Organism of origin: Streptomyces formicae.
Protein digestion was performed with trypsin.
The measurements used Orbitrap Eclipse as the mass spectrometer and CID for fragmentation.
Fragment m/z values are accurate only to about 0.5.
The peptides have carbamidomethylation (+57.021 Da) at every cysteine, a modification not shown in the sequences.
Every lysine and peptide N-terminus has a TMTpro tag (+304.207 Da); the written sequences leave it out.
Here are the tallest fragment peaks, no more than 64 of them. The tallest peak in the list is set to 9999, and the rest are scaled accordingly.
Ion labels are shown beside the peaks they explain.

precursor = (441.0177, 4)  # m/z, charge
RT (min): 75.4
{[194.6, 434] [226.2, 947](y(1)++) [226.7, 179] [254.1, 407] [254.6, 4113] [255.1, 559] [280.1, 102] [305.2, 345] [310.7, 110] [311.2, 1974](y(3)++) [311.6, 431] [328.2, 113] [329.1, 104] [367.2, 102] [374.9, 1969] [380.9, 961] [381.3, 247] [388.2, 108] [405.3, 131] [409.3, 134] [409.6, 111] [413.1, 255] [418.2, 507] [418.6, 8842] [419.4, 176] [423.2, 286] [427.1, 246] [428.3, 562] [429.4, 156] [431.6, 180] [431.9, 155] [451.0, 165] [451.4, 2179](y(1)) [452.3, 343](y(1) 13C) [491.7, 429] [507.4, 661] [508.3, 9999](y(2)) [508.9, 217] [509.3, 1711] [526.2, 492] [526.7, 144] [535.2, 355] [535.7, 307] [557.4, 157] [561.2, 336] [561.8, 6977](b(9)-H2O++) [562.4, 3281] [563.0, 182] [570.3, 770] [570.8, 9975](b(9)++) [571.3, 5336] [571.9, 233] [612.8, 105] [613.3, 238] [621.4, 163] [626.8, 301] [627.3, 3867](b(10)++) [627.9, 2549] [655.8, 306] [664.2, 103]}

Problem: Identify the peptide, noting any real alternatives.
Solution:
1) AAAHDVLSALGK	firm

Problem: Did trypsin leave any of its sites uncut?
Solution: There are none.

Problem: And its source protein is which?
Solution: Citrate synthase (KY5_2891c, A0A291Q874), residues 325 to 336; the same sequence is also encoded elsewhere (other genes: 1).

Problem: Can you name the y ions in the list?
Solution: y1, y2 and y3.